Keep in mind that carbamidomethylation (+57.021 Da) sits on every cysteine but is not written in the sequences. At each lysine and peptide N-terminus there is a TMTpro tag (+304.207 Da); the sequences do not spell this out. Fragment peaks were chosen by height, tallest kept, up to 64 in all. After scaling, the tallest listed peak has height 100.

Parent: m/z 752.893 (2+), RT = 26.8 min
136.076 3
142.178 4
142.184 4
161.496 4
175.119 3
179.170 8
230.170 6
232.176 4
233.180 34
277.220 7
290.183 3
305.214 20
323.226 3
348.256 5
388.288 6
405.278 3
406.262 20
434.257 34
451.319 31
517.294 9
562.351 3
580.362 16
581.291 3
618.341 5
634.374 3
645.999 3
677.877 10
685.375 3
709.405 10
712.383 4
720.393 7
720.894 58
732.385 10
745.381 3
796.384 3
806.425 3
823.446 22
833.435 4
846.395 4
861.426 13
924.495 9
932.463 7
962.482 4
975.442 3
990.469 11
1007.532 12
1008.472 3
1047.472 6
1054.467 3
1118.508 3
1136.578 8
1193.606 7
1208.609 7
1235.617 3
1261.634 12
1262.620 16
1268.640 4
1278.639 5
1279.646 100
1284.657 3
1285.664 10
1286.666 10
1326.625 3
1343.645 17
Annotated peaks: y1 +K 451.319 | y2 +E 580.362 | y3 +E 709.405 | y4 +N 823.446 | y5 +T 924.495 | b1 +E 434.257 | b2 +M(+15.99) 581.291 | b4 +TN 796.384 | b6 +EE 1054.467 | y2-H2O 562.351 | y4-NH3 806.425 | y6-CH4SO 1007.532 | b2-CH4SO 517.294 | b3-CH4SO 618.341 | b4-CH4SO 732.385 | b5-CH4SO 861.426 | b6-CH4SO 990.469 | a1 406.262 | precursor-CH4SO++ 720.894 | whole tag 305.214
Rank 1: EM(+15.99)TNEEK
Certainty: high
Other possibilities: -
PTMs: oxidation on M2
Molecular formula: C50[13C]14H107N11[15N]4O23S
Calculated monoisotopic mass: 1503.7736 Da
Backbone bonds with an ion: 6 of 6
Protein: DNA topoisomerase 1 (TOP1, P11387)
Protein positions: 285-291
Order not fixed by the main ion series: none

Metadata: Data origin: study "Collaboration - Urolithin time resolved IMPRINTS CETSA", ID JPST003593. Species of origin: Homo sapiens. Sample details: strain: HEK293; material: cells; fraction: 2. Peptides were generated by digestion with trypsin. The fragmentation method was HCD, and the measurements were made on Q Exactive.